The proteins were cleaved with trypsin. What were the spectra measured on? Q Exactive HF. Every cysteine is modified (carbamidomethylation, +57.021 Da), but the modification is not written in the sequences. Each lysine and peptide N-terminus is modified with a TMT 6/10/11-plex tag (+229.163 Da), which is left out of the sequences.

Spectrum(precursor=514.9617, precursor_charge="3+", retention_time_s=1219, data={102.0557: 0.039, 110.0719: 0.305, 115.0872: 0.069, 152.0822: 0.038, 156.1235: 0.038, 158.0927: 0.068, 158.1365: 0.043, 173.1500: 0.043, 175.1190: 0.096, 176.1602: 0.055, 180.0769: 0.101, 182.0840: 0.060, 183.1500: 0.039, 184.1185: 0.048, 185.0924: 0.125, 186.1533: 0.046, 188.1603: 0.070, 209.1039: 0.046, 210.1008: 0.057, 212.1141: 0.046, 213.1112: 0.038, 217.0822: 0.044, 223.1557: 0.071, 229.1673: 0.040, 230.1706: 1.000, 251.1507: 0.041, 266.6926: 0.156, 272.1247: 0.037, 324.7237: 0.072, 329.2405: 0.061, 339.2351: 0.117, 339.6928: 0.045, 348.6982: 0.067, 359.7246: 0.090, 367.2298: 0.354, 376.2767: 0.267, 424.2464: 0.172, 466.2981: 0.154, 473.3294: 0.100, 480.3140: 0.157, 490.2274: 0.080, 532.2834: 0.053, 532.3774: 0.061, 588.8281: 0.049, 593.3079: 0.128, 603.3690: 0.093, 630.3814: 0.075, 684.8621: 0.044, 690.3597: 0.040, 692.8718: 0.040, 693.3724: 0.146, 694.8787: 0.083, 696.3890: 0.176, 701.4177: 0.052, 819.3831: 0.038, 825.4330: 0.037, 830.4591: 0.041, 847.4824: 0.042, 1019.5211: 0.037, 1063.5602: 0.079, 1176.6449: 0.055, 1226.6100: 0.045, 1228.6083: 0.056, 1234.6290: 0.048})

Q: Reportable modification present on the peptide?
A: No modification to report.

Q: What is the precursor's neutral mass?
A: 1541.863 Da, i.e. (m/z − 1.00728) × 3.

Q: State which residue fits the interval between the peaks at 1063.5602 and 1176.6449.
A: A difference of 113.0847 is observed; it matches leucine or isoleucine (L/I), residue mass 113.0841.

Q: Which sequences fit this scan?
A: HITDEADRK
How sure: confident

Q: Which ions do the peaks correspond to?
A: 102.06 is imm(E); 110.07 is imm(H); 184.12 is b1++; 217.08 is internal TD; 230.17 is tag ion; 266.69 is y2++; 339.24 is a1; 339.69 is b4-H2O++; 348.70 is b4++; 359.72 is y4++; 367.23 is b1; 376.28 is y1; 424.25 is y5++; 480.31 is b2; 532.28 is y7++; 532.38 is y2; 588.83 is y8++; 630.38 is y3-NH3; 696.39 is b4; 701.42 is y4-NH3; 825.43 is b5; 830.46 is y5-NH3; 847.48 is y5; 1063.56 is y7; 1176.64 is y8